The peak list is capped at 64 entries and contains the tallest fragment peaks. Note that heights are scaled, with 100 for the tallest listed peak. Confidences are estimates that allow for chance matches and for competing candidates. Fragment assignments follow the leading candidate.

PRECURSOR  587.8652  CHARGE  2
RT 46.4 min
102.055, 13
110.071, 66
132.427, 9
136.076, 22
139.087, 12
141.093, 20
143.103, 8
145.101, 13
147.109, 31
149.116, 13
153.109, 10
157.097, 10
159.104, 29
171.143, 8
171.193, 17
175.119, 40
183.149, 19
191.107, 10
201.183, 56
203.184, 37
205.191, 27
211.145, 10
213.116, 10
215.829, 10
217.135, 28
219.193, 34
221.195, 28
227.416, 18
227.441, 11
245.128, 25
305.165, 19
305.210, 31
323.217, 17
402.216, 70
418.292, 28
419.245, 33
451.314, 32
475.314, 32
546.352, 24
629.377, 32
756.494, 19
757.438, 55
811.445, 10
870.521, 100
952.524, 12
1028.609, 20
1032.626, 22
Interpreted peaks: 175.12 y1+ | 419.25 y3+ | 629.38 y5+ | 757.44 y7+ | 418.29 b1+ | 475.31 b2+ | 546.35 b3+ | 756.49 b5+ | 305.17 y2-NH3+ | 402.22 y3-NH3+ | 305.21 tag ion
Suggested sequence: [iTRAQ8plex]-LGAPLPFR (prob. 0.90)
Molecular formula: C49[13C]7H91N14[15N]O12
Backbone bonds with an ion: 5 of 7
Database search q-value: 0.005
From protein: Arrestin domain-containing protein 1 (ARRDC1, A0A452G3H1)
Protein's organism: Capra hircus
Precursor neutral mass: 1173.716 Da

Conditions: Species sampled: Capra hircus. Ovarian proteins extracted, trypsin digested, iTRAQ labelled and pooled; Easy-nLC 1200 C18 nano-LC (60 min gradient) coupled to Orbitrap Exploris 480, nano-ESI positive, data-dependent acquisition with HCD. Peptides were produced with trypsin as the protease.